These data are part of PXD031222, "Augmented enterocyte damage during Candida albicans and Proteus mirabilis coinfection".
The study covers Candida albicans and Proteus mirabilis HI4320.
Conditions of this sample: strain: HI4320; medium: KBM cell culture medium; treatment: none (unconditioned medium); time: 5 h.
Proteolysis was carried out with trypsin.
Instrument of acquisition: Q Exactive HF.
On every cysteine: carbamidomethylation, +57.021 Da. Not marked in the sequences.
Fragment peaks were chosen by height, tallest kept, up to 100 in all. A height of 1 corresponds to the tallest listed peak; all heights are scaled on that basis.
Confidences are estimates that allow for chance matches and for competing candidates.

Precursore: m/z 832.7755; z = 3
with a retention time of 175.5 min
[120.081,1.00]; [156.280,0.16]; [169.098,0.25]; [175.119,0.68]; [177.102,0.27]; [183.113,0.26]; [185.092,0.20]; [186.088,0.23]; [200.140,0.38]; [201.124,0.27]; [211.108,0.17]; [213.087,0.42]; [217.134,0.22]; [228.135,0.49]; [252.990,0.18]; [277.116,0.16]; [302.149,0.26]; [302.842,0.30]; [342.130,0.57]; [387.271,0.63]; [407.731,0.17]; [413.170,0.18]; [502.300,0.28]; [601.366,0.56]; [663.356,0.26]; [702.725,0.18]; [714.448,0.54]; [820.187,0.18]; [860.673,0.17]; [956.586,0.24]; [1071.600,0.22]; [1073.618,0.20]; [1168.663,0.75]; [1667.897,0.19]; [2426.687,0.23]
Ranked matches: {"LNIGNPAPFGFEAPDEILVDVIR": "high"}
Mods: none
Elemental formula: C115H178N28O34
Precursor error: -0.5 ppm
Share of listed intensity explained: 72%
Cleavages seen: 9 of 22
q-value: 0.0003
Species: Proteus mirabilis
Explained peaks:
- y1 +R, 175.119
- y3 +VI, 387.271
- y4 +D, 502.300
- y5 +V, 601.366
- y6 +L, 714.448
- y8 +EI, 956.586
- y9 +D, 1071.600
- y10 +P, 1168.663
- b2 +LN, 228.135
- b2-NH3, 211.108
- b7-NH3, 663.356
- a2, 200.140
- internal PA, 169.098
- internal PD-CO, 185.092
- internal PD, 213.087
- internal FE, 277.116
- internal PFG, 302.149
- internal PDE, 342.130
- internal EAPD, 413.170
- immonium F, 120.081